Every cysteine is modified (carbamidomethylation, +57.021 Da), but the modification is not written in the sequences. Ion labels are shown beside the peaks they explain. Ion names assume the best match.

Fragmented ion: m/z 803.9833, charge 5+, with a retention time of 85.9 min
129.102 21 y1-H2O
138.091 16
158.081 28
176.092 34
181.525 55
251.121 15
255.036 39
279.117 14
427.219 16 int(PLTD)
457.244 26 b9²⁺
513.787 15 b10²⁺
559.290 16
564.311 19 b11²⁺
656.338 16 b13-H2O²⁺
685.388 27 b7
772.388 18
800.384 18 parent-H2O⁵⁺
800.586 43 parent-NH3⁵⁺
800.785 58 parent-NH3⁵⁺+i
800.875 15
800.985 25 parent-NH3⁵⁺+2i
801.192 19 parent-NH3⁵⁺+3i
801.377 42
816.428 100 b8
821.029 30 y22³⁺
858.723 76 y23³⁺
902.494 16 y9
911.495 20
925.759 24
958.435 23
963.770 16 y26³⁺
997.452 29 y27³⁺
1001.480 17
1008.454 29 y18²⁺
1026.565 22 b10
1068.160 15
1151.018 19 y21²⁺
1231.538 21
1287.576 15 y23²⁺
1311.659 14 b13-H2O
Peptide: TGVKIGEMPLTDSILCDGLTDAFHNCHMGITAENVAK (prob. 90%)
Precursor error: -3.6 ppm; Organism: Homo sapiens; Residues the ladder does not order: T1-E7, D12-I14, D17-L19, T20-M28, G29-K37

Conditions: The origin of the sample is Homo sapiens. The sample: strain: K562; material: whole cells; treatment: in vivo crosslinking with DSBSO; dose: 2 mM DSBSO; extract: DBCO bead affinity enrichment of crosslinked peptides, size exclusion fractionation; fraction: SEC fraction 9. The enzyme used for digestion was trypsin. The measurements used Orbitrap Eclipse as the mass spectrometer and HCD for fragmentation.